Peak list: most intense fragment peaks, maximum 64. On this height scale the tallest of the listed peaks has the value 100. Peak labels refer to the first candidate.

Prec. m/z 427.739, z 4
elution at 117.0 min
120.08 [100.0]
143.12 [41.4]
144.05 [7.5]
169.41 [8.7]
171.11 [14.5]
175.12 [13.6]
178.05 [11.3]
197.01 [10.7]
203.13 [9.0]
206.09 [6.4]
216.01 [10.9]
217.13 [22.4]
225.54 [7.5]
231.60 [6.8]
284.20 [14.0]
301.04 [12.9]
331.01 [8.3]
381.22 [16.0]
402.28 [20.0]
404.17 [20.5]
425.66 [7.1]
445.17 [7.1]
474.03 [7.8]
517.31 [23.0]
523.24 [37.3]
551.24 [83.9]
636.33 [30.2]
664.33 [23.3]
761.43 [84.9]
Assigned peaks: 175.12: y1+; 402.28: y3+; 517.31: y4+; 761.43: y6+; 381.22: y6++; 404.17: b3+; 551.24: b4+; 664.33: b5+; 523.24: a4+; 636.33: a5+; 143.12: int(LG-CO); 171.11: int(LG); 284.20: int(ILG); 120.08: immonium F
Peptide: RC(+57.02)SFILGIPFDKVR (0.99)
Mods: carbamidomethylation on C2; Monoisotopic mass: 1706.9290 Da; Intensity explained: 78%; Protein: Uncharacterized protein (LtaPh_3032500, A0A640KPI4); Location: 453-466; Taxon: Leishmania tarentolae; Order taken from the database: R1-S3, L6-I8, P9-F10, K12-V13

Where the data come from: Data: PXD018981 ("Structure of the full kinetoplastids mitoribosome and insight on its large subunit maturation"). The study covers Leishmania tarentolae and Trypanosoma cruzi cruzi. For digestion, trypsin was used. Data were collected with HCD fragmentation on Q Exactive.